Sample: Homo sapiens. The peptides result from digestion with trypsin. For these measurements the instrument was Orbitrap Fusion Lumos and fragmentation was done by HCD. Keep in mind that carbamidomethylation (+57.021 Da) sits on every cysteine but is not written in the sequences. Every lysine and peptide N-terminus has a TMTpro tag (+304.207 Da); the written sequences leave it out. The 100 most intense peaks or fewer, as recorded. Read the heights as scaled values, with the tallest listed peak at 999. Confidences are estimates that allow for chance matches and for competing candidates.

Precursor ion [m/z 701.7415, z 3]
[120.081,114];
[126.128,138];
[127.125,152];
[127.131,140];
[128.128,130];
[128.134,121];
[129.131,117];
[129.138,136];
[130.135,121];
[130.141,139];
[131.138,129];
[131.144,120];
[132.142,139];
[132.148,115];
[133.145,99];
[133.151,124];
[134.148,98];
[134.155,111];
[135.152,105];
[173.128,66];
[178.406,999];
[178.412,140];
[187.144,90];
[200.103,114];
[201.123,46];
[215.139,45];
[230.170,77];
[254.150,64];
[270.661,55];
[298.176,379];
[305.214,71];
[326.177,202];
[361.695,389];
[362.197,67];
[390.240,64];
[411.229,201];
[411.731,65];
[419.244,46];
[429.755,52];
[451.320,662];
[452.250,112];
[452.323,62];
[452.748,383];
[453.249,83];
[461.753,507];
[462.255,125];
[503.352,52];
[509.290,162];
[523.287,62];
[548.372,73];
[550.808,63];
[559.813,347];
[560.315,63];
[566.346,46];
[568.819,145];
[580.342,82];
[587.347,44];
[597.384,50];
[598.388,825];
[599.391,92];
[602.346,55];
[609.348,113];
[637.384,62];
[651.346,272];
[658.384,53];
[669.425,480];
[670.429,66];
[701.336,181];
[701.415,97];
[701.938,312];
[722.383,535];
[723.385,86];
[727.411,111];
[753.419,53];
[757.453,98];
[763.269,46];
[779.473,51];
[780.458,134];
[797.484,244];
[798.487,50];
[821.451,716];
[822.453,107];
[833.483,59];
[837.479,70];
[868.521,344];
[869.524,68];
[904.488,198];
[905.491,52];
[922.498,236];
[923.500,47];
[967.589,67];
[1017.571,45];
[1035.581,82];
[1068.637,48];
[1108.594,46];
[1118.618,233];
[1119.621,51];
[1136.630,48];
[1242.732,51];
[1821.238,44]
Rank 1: M[+15.9949]AQAVTLTVAQAFK (99%)
Mods: oxidation on M1
Formula: C82[13C]14H161N19[15N]4O26S
Monoisotopic mass: 2102.2055 Da
Mass error: -1.3 ppm
Order not shown by the fragments: none
Fragment ions:
- 120.081: F immonium
- 126.128: reporter
- 127.125: reporter
- 127.131: reporter
- 128.128: reporter
- 128.134: reporter
- 129.131: reporter
- 129.138: reporter
- 130.135: reporter
- 130.141: reporter
- 131.138: reporter
- 131.144: reporter
- 132.142: reporter
- 132.148: reporter
- 133.145: reporter
- 133.151: reporter
- 134.148: reporter
- 134.155: reporter
- 135.152: reporter
- 173.128: internal-VT-CO
- 187.144: internal-TL-CO
- 200.103: internal-AQ
- 201.123: internal-VT
- 215.139: internal-TL
- 305.214: intact tag
- 451.320: y1
- 452.250: b1
- 452.323: y1 isotope
- 523.287: b2
- 587.347: b3-CH4SO
- 598.388: y2
- 599.391: y2 isotope
- 651.346: b3
- 658.384: b4-CH4SO
- 669.425: y3
- 670.429: y3 isotope
- 722.383: b4
- 723.385: b4 isotope
- 757.453: b5-CH4SO
- 779.473: y4-H2O
- 780.458: y4-NH3
- 797.484: y4
- 798.487: y4 isotope
- 821.451: b5
- 822.453: b5 isotope
- 868.521: y5
- 869.524: y5 isotope
- 904.488: b6-H2O
- 905.491: b6-H2O isotope
- 922.498: b6
- 923.500: b6 isotope
- 967.589: y6
- 1017.571: b7-H2O
- 1035.581: b7
- 1068.637: y7
- 1118.618: b8-H2O
- 1119.621: b8-H2O isotope
- 1136.630: b8
- 1242.732: b10-CH4SO